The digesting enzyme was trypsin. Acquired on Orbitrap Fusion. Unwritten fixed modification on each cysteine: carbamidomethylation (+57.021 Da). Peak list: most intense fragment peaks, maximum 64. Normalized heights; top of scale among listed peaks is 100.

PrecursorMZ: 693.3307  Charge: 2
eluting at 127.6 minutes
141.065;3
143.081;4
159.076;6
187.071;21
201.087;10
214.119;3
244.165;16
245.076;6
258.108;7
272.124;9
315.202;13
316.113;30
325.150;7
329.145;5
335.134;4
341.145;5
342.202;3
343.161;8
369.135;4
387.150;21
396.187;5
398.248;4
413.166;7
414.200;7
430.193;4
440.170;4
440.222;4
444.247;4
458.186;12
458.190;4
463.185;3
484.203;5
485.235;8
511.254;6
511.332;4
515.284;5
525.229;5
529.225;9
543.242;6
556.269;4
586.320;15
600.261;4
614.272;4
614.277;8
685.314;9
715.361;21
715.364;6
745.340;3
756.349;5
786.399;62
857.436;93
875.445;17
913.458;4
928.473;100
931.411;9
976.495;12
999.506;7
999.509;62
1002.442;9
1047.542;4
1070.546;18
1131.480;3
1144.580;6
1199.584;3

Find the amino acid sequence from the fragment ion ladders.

Precursor m/z 693.3307 at 2+ works out to 1384.647 Da neutral mass.

Starting from water plus a proton (19.018), the y series reads from the C-terminus:
y2 244.165: +225.147 = a mass that would fit K + P
y3 315.202: +71.037 = A
y4 444.247: +129.045 = E
y5 515.284: +71.037 = A
y6 586.320: +71.036 = A
y7 715.361: +129.041 = E
y8 786.399: +71.038 = A
y9 857.436: +71.037 = A
y10 928.473: +71.037 = A
y11 999.509: +71.036 = A
y12 1070.546: +71.037 = A
y13 1199.584: +129.038 = E
Last y ion to MH+: 186.07 = a mass that would fit W, or A + D, or E + G

b ladder as read from the N-terminus, with a proton (1.007) as the base:
b 187.071: +186.064 = a mass that would fit W, or A + D, or E + G
b 316.113: +129.042 = E
b 387.150: +71.037 = A
b 458.190: +71.040 = A
b 529.225: +71.035 = A
b 600.261: +71.036 = A

Sequence with mass gaps: [gap 186.064]EAAAAAEAAEA[gap 225.147].

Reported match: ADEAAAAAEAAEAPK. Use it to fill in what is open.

186.064 = AD (calculated 186.064)
225.147 = PK (calculated 225.148)
Whole peptide: calculated 1384.647 Da, measured 1384.647.

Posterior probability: 99%
Explained peaks: {"244.165": "y2", "315.202": "y3", "444.247": "y4", "515.284": "y5", "586.320": "y6", "715.361": "y7", "786.399": "y8", "857.436": "y9", "928.473": "y10", "999.509": "y11", "1070.546": "y12", "1199.584": "y13", "187.071": "b2", "316.113": "b3", "387.150": "b4", "458.190": "b5", "529.225": "b6", "600.261": "b7", "159.076": "a2", "430.193": "a5", "143.081": "int(AA)", "201.087": "int(EA)", "214.119": "int(AAA)", "245.076": "int(DE)", "272.124": "int(EAA)", "343.161": "int(EAAA)"}